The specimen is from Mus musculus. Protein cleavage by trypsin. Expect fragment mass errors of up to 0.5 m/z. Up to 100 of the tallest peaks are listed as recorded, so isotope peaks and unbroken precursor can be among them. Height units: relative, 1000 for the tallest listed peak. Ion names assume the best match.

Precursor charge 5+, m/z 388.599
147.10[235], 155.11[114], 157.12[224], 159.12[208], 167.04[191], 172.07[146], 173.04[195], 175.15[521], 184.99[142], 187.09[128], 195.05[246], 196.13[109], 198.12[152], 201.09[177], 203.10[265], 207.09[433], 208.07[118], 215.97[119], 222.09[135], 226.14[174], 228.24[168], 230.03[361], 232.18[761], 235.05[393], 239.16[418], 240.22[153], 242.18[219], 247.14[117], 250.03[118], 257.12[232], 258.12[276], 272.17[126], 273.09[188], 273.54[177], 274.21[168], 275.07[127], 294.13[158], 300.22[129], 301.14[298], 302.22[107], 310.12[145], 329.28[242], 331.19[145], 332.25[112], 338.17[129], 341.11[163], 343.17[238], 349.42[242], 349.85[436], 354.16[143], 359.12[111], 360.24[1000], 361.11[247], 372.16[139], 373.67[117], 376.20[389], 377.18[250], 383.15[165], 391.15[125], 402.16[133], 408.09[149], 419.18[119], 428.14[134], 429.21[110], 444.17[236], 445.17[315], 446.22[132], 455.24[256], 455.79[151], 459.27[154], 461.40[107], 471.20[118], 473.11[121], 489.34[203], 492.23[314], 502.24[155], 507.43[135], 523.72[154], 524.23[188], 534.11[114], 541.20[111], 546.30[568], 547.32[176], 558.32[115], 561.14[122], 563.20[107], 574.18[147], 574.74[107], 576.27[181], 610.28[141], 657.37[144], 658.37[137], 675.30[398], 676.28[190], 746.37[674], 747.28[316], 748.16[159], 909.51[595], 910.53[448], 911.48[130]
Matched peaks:
175.15	y1
232.18	y2
360.24	y3
459.27	y4
546.30	y5
675.30	y6
746.37	y7
909.51	y8
455.24	y8++
349.85	y9+++
242.18	b2
329.28	b3
444.17	b4
558.32	b5
157.12	y1-H2O
657.37	y6-H2O
361.11	y3 isotope
547.32	y5 isotope
676.28	y6 isotope
747.28	y7 isotope
First choice: LKSDNYATHYAESVKGR - 99%
Formula: C84H131N25O28; Calculated monoisotopic mass: 1937.9595 Da; Intensity explained: 34%; Bonds covered: 13 of 16